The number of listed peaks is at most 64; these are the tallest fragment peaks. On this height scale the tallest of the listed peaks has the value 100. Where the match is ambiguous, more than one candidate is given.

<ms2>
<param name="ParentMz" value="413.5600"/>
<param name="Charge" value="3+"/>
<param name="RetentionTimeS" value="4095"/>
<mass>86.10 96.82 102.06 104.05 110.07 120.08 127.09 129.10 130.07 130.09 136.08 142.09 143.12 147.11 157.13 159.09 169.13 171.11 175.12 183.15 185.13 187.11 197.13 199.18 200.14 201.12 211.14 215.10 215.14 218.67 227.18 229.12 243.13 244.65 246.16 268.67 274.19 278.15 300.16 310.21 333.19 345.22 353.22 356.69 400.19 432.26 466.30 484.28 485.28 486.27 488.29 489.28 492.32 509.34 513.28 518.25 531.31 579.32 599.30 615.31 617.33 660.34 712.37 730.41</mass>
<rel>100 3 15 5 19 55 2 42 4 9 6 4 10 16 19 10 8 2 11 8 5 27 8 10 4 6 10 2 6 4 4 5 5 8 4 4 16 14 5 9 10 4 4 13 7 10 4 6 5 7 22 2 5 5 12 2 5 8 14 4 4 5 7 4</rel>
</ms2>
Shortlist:
* RGDAIFFVTGR (confidence 99%)
Chemical formula: C56H87N17O15
Calculated monoisotopic mass: 1237.6568 Da
Mass error: +1.1 ppm
Intensity explained: 34%
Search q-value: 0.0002
Order not shown by the fragments: R1-A4, T9-G10
What each peak is:
86.10 immonium L/I
120.08 immonium F
175.12 y1
300.16 int. DAI
333.19 y3
400.19 b4
432.26 y4
485.28 a5
513.28 b5
579.32 y5
660.34 b6
Likely interfering peptide: AKPVLLEPIMK (3+, m/z 413.59): y1 147.11, b2 200.14, y2 278.15, y4 488.29, b5 509.34, y5 617.33, y6 730.41

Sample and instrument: Derived from Escherichia coli. Recorded for this sample: strain: K-12; material: cell pellet; medium: M9 minimal medium with glucose. Protease: trypsin. Acquired on Q Exactive Plus with HCD.